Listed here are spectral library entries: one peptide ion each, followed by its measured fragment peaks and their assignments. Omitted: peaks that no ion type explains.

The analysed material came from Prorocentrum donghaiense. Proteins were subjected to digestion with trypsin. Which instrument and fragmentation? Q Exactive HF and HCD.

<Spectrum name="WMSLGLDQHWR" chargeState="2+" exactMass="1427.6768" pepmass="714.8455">
<masses>101.071 104.053 110.071 143.117 159.091 171.112 173.128 175.119 201.123 240.132 258.143 290.132 318.125 361.198 387.146 405.158 498.253 609.295 626.312 741.343 854.422 911.446 1024.534 1093.557 1094.534 1111.560 1242.596</masses>
<heights>6 5 12 4 100 6 26 33 11 3 6 65 27 25 16 26 12 5 43 23 15 77 27 5 4 95 16</heights>
<assignment>"Q immonium" "M immonium" "H immonium" "int LG-CO" "W immonium" "int LG" "int SL-CO" "y1" "int SL" "int SLG-H2O" "int SLG" "a2" "b2" "y2" "b3-H2O" "b3" "y3" "y4-NH3" "y4" "y5" "y6" "y7" "y8" "y9-H2O" "y9-NH3" "y9" "y10"</assignment>
</Spectrum>
Est. probability: 0.99

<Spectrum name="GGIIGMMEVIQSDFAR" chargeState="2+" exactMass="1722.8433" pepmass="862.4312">
<masses>104.053 120.081 158.092 175.119 200.139 228.133 246.155 261.090 302.151 313.222 341.217 393.225 508.253 595.284 723.339 836.422 935.494 1064.534 1195.577 1326.606 1383.635</masses>
<heights>26 6 5 23 10 99 8 9 5 8 6 41 9 34 39 68 44 61 85 30 100</heights>
<assignment>"M immonium" "F immonium" "y1-NH3" "y1" "a3" "b3" "y2" "int ME" "int IGM" "a4" "b4" "y3" "y4" "y5" "y6" "y7" "y8" "y9" "y10" "y11" "y12"</assignment>
</Spectrum>
Est. probability: 0.99

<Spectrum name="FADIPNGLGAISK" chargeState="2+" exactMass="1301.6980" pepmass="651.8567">
<masses>120.081 129.102 130.086 147.113 171.112 185.128 187.070 191.117 201.123 212.102 219.112 229.118 234.144 242.149 269.123 272.159 334.139 347.227 382.206 418.265 419.227 447.222 475.288 510.267 588.369 645.395 759.429 838.475 839.465 856.488 969.569 1084.596 1155.637</masses>
<heights>68 5 1 6 1 2 1 25 22 3 25 2 5 1 2 1 100 1 2 2 13 1 9 9 1 5 4 3 5 50 2 4 1</heights>
<assignment>"F immonium" "y1-H2O" "y1-NH3" "y1" "int GL" "int AI" "int AD" "a2" "int IS" "int PN" "b2" "int DI" "y2" "int LGA" "int PNG" "int AIS" "b3" "y3" "int IPNG" "y4" "a4" "b4" "y5" "int PNGLGA" "y6" "y7" "y8" "y9-H2O" "y9-NH3" "y9" "y10" "y11" "y12"</assignment>
</Spectrum>
Est. probability: 0.99

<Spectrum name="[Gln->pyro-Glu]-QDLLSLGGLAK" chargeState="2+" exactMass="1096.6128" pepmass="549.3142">
<masses>101.072 129.102 130.086 143.117 147.113 171.113 200.139 201.123 218.149 227.065 228.133 229.117 299.171 312.154 313.221 315.166 331.233 340.148 388.253 425.239 428.247 445.276 453.234 522.254 540.266 558.360 627.383 645.391 758.476</masses>
<heights>2 19 13 7 19 2 8 21 33 2 16 2 11 12 5 8 6 18 8 7 5 57 5 8 7 36 3 100 13</heights>
<assignment>"Q immonium" "y1-H2O" "y1-NH3" "int LG-CO" "y1" "int LG" "y2-H2O" "y2-NH3" "y2" "b2" "int LGG" "int DL" "int GGLA" "a3" "y3-H2O" "int SLGG" "y3" "b3" "y4" "a4" "y5-NH3" "y5" "b4" "b5-H2O" "b5" "y6" "y7-H2O" "y7" "y8"</assignment>
</Spectrum>
Est. probability: 0.99